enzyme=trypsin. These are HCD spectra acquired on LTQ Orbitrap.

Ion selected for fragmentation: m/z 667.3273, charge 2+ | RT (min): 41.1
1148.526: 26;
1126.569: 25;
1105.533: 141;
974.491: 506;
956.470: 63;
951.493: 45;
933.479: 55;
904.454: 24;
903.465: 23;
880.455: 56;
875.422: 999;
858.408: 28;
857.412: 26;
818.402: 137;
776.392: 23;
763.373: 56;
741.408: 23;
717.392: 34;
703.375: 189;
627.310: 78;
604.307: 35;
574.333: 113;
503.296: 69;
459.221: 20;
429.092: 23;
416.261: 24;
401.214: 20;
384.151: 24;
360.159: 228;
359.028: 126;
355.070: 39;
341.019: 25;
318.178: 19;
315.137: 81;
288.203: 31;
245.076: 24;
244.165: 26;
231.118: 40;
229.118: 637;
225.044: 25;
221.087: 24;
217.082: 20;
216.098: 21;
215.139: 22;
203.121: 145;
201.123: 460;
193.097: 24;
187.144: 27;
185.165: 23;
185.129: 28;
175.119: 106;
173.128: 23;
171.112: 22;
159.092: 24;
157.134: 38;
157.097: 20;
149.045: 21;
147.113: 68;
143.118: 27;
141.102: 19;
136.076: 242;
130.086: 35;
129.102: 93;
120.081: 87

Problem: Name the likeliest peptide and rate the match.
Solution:
  DLMVGDEASQLR, 99%

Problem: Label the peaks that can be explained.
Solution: [(875.422, "y8"), (229.118, "b2"), (974.491, "y9"), (201.123, "a2"), (360.159, "b3"), (703.375, "y6"), (203.121, "internal-MV-CO"), (1105.533, "y10"), (818.402, "y7"), (574.333, "y5"), (175.119, "y1"), (129.102, "internal-VG-CO"), (503.296, "y4"), (231.118, "internal-MV"), (288.203, "y2"), (857.412, "y8-H2O"), (416.261, "y3"), (245.076, "internal-DE"), (216.098, "internal-SQ"), (217.082, "internal-DE-CO"), (157.097, "internal-VG")]

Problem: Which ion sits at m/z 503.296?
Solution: The peak at m/z 503.296 is y4: the last 4 residues (SQLR), charge 1+.

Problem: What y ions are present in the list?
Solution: y1, y2, y3, y4, y5, y6, y7, y8, y9 and y10.